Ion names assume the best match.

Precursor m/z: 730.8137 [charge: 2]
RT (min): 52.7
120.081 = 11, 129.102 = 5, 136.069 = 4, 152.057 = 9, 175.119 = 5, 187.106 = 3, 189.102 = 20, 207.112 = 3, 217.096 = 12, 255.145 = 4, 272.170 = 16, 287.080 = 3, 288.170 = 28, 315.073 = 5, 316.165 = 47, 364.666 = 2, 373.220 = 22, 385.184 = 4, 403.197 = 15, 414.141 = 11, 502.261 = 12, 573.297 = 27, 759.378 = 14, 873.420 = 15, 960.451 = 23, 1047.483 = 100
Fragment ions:
m/z 175.119: y1 +R
m/z 272.170: y2 +P
m/z 373.220: y3 +T
m/z 502.261: y4 +E
m/z 573.297: y5 +A
m/z 759.378: y6 +W
m/z 873.420: y7 +N
m/z 960.451: y8 +S
m/z 1047.483: y9 +S
m/z 315.073: b2 +S(ph)F
m/z 414.141: b3 +V
m/z 255.145: y2-NH3
m/z 217.096: b2-H3PO4
m/z 316.165: b3-H3PO4
m/z 403.197: b4-H3PO4
m/z 287.080: a2
m/z 187.106: int(VS)
m/z 120.081: immonium F
Possible identities:
1. S(ph)FVSSNWAETPR 99%
Modifications: phosphorylation on S1 | Formula: C61H90N17O23P | Mass error: -0.3 ppm | Intensity explained: 82% | Bonds covered: 10 of 11 | Protein: RecQ-like DNA helicase BLM (BLM, P54132) | Position in protein: 499-510 | Species: Homo sapiens | Neutral mass: 1459.613 Da

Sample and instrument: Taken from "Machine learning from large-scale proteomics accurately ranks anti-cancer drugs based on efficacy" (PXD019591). In terms of species, the sample is from Homo sapiens. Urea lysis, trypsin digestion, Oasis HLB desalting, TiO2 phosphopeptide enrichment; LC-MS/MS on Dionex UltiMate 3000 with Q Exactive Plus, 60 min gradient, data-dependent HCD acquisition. Recorded for this sample: material: cancer cell line. Proteins were cut into peptides with trypsin. Instrument | Q Exactive Plus.